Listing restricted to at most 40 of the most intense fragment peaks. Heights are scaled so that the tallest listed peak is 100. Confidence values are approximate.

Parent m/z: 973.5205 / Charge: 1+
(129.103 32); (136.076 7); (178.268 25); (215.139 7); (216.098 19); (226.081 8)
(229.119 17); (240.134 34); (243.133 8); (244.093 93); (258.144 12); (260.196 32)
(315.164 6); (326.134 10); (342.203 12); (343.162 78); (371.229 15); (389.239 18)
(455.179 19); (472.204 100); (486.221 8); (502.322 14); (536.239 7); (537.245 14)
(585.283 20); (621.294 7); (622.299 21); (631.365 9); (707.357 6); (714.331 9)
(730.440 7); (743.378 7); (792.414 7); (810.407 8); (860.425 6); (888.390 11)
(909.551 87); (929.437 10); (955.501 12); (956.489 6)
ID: NEVEIEKL [99%]
Formula: C42H72N10O16
Monoisotopic mass: 972.5128 Da
Mass error: +0.5 ppm
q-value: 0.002
Order not fixed by the main ion series: N1-E2, K7-L8
Annotated peaks: 215.139 (EI-CO internal), 216.098 (a2), 229.119 (EV internal), 240.134 (EK-H2O internal), 243.133 (EI internal), 244.093 (b2), 258.144 (EK internal), 260.196 (y2), 315.164 (a3), 342.203 (VEI internal), 343.162 (b3), 371.229 (y3-H2O), 389.239 (y3), 455.179 (b4-NH3), 472.204 (b4), 502.322 (y4), 585.283 (b5), 631.365 (y5), 714.331 (b6), 730.440 (y6), 955.501 (p-H2O), 956.489 (p-NH3)

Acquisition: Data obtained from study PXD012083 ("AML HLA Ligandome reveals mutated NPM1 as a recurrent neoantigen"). In terms of species, the sample is from Homo sapiens. Sample details: clinical group: acute myeloid leukemia; extract: HLA-bound peptides (immunoprecipitation). Was there a digestion step? No, the peptides were measured without protease treatment. Fragmentation mode: HCD.